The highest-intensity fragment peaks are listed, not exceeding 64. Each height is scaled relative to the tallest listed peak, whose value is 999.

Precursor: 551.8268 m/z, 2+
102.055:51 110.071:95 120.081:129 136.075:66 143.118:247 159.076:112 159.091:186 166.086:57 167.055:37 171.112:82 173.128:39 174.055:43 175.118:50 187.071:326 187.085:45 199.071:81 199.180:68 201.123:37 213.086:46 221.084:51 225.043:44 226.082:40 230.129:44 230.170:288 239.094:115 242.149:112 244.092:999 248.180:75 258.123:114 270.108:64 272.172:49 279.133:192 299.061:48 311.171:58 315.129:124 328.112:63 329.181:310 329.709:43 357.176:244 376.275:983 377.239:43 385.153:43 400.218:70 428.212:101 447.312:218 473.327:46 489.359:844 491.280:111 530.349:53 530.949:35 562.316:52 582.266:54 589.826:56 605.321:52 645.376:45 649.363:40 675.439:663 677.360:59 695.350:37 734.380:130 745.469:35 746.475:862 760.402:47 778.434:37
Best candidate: DAGIAWLK(tmt)
Est. probability: 0.99
PTMs: a TMT 6/10/11-plex tag on K8
Precursor error: +0.5 ppm
Cleavages seen: 6 of 7
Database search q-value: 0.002
Precursor neutral mass: 1101.639 Da
Order not shown by the fragments: D1-A2
Assignments:
102.055 51 ?
110.071 95 ?
120.081 129 ?
136.075 66 ?
143.118 247 int. GI-CO
159.076 112 a2
159.091 186 imm. W
166.086 57 ?
167.055 37 ?
171.112 82 int. GI
173.128 39 ?
174.055 43 ?
175.118 50 ?
187.071 326 b2
187.085 45 ?
199.071 81 ?
199.180 68 ?
201.123 37 ?
213.086 46 ?
221.084 51 ?
225.043 44 ?
226.082 40 b3-H2O
230.129 44 int. AW-CO
230.170 288 tag ion
239.094 115 ?
242.149 112 int. AGI
244.092 999 b3
248.180 75 ?
258.123 114 int. AW
270.108 64 ?
272.172 49 ?
279.133 192 ?
299.061 48 ?
311.171 58 ?
315.129 124 ?
328.112 63 ?
329.181 310 a4
329.709 43 ?
357.176 244 b4
376.275 983 y1
377.239 43 ?
385.153 43 ?
400.218 70 a5
428.212 101 b5
447.312 218 ?
473.327 46 ?
489.359 844 y2
491.280 111 ?
530.349 53 ?
530.949 35 ?
562.316 52 ?
582.266 54 ?
589.826 56 ?
605.321 52 ?
645.376 45 ?
649.363 40 ?
675.439 663 y3
677.360 59 ?
695.350 37 ?
734.380 130 ?
745.469 35 ?
746.475 862 y4
760.402 47 ?
778.434 37 ?

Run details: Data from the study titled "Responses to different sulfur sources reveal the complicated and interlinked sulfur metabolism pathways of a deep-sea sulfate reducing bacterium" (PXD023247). This sample is of Oceanidesulfovibrio marinus origin. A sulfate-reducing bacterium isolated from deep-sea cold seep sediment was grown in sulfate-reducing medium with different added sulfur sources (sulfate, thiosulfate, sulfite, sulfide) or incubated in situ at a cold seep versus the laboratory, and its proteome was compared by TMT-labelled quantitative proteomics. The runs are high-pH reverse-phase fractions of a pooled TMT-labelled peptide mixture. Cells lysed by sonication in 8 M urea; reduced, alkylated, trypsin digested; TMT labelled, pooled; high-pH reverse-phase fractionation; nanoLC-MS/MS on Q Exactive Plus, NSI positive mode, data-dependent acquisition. Sample details: run type: fraction series; strain: CS1; material: cells. Proteins were proteolysed with trypsin. The instrument in this experiment was Q Exactive Plus; ions were fragmented by HCD.